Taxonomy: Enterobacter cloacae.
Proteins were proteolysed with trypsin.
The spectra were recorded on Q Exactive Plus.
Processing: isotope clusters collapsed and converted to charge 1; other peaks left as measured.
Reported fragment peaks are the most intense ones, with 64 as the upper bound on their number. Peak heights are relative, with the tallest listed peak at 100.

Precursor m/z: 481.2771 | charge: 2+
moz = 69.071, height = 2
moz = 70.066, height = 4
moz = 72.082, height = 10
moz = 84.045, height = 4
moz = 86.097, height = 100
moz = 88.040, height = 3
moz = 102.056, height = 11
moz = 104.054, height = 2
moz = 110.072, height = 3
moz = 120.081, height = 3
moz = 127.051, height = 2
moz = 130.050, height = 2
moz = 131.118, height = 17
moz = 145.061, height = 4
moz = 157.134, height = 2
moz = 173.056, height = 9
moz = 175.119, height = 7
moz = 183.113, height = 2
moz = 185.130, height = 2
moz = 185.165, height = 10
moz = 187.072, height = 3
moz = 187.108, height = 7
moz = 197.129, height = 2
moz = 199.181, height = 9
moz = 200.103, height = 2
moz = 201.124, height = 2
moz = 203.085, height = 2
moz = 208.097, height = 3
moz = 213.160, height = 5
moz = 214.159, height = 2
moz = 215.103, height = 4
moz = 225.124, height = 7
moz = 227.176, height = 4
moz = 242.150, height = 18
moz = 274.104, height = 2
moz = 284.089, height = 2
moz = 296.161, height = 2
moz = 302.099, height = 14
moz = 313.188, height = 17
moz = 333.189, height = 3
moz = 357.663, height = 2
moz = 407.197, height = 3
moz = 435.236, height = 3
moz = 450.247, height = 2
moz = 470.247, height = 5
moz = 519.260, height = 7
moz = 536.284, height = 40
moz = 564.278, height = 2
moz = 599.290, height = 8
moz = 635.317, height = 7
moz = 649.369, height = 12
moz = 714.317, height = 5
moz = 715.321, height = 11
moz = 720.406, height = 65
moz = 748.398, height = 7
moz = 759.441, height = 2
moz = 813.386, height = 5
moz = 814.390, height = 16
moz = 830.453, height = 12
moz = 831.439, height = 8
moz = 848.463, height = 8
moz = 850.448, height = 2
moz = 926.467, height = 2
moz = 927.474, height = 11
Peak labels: 175.119 y1 +R, 536.284 y4 +PTY, 649.369 y5 +L, 720.406 y6 +A, 848.463 y7 +Q, 242.150 b2 +IQ, 313.188 b3 +A, 519.260 y4-NH3, 830.453 y7-H2O, 831.439 y7-NH3, 225.124 b2-NH3, 296.161 b3-NH3, 214.159 a2, 157.134 int AL-CO, 185.130 int AL, 200.103 int QA, 70.066 imm P, 84.045 imm Q-NH3, 86.097 imm L/I
Best match: IQALPTYR
Probability correct: 99%
Mods: none | Molecular formula: C44H72N12O12 | Monoisotopic mass: 960.5393 Da | Bond coverage: 5 of 7 | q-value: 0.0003 | Precursor neutral mass: 960.540 Da | Order taken from the database: P5-Y7